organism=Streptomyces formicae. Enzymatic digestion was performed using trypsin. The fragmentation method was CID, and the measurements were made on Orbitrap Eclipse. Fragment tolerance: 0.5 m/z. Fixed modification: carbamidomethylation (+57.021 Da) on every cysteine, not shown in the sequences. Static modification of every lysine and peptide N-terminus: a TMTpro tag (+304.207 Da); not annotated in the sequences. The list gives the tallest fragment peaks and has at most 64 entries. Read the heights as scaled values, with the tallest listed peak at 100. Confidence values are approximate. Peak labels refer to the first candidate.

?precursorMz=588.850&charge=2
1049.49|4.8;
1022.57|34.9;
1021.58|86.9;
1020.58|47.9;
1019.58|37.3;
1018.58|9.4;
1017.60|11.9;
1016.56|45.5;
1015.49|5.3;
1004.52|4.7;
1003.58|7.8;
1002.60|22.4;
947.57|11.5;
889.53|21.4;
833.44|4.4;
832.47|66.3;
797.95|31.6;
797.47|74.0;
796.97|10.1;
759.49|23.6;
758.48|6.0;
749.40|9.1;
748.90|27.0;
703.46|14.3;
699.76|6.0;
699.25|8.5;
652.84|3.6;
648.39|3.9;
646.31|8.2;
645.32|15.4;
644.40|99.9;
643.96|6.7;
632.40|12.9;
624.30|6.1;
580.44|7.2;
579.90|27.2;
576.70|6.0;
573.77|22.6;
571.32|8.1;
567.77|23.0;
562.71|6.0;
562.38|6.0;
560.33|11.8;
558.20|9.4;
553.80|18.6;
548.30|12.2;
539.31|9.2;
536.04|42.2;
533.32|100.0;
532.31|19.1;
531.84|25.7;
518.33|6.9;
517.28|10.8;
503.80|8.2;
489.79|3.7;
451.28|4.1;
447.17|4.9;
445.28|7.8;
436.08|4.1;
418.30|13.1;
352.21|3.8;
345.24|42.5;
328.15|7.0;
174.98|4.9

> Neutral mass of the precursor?
Applying (m/z − 1.00728) × 2 yields 1175.685 Da.

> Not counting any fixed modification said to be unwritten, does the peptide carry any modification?
No reportable modification.

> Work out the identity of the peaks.
345.24: y3
644.40: y6
759.49: y7
418.30: b1
533.32: b2
632.40: b3
703.46: b4
832.47: b5
889.53: b6
1002.60: b7
328.15: y3-NH3
579.90: precursor-H2O^2+
645.32: y6 isotope
833.44: b5 isotope
1003.58: b7 isotope

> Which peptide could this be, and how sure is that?
LDVAEGLR, probability 0.99

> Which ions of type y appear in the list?
y3, y6 and y7.

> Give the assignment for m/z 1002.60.
That peak, m/z 1002.60, is b7: the first 7 residues (LDVAEGL), charge 1+.